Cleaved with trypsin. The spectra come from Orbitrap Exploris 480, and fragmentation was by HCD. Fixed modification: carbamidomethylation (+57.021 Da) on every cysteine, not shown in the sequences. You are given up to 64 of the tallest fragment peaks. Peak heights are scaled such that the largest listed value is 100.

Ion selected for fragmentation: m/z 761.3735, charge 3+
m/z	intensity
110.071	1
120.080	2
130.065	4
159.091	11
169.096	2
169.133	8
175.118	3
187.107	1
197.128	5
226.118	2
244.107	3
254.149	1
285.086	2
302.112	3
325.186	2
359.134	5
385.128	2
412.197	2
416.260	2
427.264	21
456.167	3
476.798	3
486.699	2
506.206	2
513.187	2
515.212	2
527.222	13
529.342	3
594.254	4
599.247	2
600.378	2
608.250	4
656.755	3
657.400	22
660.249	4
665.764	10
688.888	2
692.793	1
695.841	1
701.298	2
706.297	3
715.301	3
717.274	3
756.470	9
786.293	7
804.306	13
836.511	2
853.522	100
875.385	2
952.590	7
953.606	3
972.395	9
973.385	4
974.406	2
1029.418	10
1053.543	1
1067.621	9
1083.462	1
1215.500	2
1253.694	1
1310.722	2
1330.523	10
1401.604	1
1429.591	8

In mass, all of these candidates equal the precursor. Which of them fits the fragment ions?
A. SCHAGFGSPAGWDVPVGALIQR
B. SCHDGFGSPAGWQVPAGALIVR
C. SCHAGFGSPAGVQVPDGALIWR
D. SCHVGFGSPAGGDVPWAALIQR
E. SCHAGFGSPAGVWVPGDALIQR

A; SCHAGFGSPAGWDVPVGALIQR. The matched b and y ions number 29 for A, 2 for B, 13 for C, 5 for D and 16 for E.

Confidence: confident
Explained peaks: 175.118 (y1), 416.260 (y3), 529.342 (y4), 600.378 (y5), 657.400 (y6), 756.470 (y7), 853.522 (y8), 427.264 (y8^2+), 952.590 (y9), 476.798 (y9^2+), 1067.621 (y10), 1253.694 (y11), 1310.722 (y12), 385.128 (b3), 456.167 (b4), 513.187 (b5), 660.249 (b6), 717.274 (b7), 804.306 (b8), 972.395 (b10), 486.699 (b10^2+), 1029.418 (b11), 515.212 (b11^2+), 1215.500 (b12), 608.250 (b12^2+), 1330.523 (b13), 665.764 (b13^2+), 1429.591 (b14), 715.301 (b14^2+), 786.293 (b8-H2O), 506.206 (b11-H2O^2+), 599.247 (b12-H2O^2+), 656.755 (b13-H2O^2+), 706.297 (b14-H2O^2+), 1401.604 (a14), 169.096 (internal-PA), 169.133 (internal-VP-CO), 197.128 (internal-VP), 226.118 (internal-PAG), 244.107 (internal-GW), 254.149 (internal-PVG), 302.112 (internal-WD), 325.186 (internal-PVGA), 359.134 (internal-GWD), 412.197 (internal-PAGW), 527.222 (internal-PAGWD), 110.071 (H immonium), 120.080 (F immonium), 159.091 (W immonium)